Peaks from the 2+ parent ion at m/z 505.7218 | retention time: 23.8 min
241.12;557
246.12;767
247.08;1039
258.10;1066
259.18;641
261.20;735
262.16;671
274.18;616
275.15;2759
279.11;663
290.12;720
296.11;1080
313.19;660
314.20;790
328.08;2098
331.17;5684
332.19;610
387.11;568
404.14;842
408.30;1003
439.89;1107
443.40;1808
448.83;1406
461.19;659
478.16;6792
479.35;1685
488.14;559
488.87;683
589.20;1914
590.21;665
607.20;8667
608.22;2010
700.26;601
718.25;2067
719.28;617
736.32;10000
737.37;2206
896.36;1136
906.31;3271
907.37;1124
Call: NC[+57.0215]EEFGVR [0.99]
PTMs: carbamidomethylation on C2; Chemical formula: C41H63N13O15S; Mass error: +0.3 ppm; Bonds covered: 6 of 7; Organism: Bacillus subtilis; Order not fixed by the main ion series: V7-R8
Assignments: 736.32 [y6], 607.20 [y5], 478.16 [y4], 331.17 [y3], 275.15 [b2], 718.25 [y6-H2O], 608.22 [y5 isotope], 589.20 [y5-H2O], 479.35 [y4 isotope], 448.83 [y7++], 896.36 [y7], 439.89 [y7-H2O++], 258.10 [b2-NH3], 247.08 [a2], 404.14 [b3], 314.20 [y3-NH3], 313.19 [y3-H2O], 461.19 [y4-NH3], 274.18 [y2], 387.11 [b3-NH3]

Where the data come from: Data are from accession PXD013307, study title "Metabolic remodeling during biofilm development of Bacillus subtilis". Taxon: Bacillus subtilis subsp. subtilis NCIB 3610 = ATCC 6051 = DSM 10. Protease: trypsin. Peptides were fragmented with HCD. Fragment m/z values are accurate only to about 0.5.